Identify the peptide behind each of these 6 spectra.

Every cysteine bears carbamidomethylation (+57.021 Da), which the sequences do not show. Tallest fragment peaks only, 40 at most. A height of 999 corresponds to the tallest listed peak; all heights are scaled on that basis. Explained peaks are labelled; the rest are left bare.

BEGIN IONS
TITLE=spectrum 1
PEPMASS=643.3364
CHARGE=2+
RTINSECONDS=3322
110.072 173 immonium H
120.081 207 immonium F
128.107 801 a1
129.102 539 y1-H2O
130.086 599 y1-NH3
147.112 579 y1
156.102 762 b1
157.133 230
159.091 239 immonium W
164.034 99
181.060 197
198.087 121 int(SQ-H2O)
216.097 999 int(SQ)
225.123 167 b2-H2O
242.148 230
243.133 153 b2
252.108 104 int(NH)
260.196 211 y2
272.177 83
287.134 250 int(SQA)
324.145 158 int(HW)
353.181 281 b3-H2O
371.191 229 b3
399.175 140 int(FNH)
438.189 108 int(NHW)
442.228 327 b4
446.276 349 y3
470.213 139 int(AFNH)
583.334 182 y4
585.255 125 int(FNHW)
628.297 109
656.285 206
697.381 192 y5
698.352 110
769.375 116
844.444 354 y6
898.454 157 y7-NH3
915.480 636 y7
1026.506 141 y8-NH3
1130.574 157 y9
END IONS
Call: [Acetyl]-LSQAFNHWLK
Certainty: firm, 99%
Chemical formula: C61H88N16O15; Error: -2.5 ppm; Explained intensity: 87%; Measured neutral mass: 1284.658 Da

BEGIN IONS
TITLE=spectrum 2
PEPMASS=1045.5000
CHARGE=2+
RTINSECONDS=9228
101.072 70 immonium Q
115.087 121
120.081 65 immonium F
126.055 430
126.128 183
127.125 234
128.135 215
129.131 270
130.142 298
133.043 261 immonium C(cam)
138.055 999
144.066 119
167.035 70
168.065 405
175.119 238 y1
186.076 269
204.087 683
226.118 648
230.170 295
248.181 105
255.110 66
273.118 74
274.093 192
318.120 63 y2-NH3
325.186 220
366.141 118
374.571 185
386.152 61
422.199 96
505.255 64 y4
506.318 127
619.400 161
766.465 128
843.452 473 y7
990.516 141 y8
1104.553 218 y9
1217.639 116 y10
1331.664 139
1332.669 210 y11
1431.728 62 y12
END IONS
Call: EGSCPQVN[Deamidated]INFPQLGLCR
Certainty: good, 85%
Chemical formula: C88H140N26O29S2; Error: +6.4 ppm; Explained intensity: 22%; Measured neutral mass: 2088.985 Da

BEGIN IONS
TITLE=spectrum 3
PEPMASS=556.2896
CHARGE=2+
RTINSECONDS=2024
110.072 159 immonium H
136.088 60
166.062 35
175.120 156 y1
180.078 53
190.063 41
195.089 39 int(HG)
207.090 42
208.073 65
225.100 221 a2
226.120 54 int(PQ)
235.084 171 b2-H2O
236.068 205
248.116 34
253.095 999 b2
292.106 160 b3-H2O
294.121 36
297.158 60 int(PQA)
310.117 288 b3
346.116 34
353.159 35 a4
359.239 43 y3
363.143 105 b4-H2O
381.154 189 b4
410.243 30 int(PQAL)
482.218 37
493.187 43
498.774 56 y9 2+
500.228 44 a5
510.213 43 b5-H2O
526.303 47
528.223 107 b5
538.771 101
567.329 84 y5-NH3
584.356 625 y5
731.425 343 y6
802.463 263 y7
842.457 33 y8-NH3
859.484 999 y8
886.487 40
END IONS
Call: DHGAFPQALR
Certainty: firm, 99%
Chemical formula: C49H74N16O14; Error: +6.8 ppm; Explained intensity: 86%; Measured neutral mass: 1110.565 Da

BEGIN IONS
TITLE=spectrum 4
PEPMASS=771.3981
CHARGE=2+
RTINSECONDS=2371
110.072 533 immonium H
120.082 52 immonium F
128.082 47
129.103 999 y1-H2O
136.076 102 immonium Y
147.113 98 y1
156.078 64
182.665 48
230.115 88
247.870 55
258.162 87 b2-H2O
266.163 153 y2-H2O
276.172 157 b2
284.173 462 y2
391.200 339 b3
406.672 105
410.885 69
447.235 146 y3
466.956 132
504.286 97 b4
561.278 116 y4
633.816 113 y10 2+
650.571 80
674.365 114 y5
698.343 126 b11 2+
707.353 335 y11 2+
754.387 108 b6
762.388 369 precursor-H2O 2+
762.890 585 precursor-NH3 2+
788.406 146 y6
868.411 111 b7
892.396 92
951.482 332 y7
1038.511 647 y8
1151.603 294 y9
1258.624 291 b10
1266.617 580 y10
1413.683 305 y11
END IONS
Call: KFDLSYNLNYHK
Certainty: firm, 99%
Chemical formula: C72H104N18O20; Error: +9.2 ppm; Explained intensity: 91%; Measured neutral mass: 1540.782 Da

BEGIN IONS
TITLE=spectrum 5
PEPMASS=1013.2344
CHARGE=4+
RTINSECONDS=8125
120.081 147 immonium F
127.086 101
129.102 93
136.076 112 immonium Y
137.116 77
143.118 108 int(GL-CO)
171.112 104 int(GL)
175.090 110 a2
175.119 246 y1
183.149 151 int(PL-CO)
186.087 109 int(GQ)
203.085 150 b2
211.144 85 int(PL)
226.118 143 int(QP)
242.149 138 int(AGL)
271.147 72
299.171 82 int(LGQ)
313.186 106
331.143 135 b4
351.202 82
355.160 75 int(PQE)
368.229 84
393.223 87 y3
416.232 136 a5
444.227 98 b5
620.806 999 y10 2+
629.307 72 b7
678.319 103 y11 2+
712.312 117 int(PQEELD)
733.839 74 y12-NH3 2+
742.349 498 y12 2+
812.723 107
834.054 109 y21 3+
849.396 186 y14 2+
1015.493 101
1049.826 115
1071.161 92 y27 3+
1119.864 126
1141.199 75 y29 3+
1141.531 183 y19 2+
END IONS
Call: AMAGLGQPLPQEELDAM[Oxidation]IREADVDQDGRVNYEEFAR
Certainty: good, 90%
Chemical formula: C171H269N49O61S2; Error: +4.7 ppm; Explained intensity: 82%; Measured neutral mass: 4048.908 Da

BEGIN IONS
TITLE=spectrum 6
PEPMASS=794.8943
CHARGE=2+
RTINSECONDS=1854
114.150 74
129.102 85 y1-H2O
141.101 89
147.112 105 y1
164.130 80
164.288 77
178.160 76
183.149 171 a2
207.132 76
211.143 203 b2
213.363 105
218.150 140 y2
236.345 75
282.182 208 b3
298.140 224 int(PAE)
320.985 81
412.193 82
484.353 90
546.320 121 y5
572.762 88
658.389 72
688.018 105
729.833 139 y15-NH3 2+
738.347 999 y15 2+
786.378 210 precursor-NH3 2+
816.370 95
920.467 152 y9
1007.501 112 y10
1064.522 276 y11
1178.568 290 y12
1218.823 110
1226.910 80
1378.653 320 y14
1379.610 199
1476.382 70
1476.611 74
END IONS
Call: LPAENGSSSAETLNAK
Certainty: firm, 99%
Chemical formula: C65H109N19O27; Error: +0.0 ppm; Explained intensity: 68%; Measured neutral mass: 1587.774 Da

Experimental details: The sample originates from Homo sapiens. The protease used was trypsin. Ions fragmented via HCD.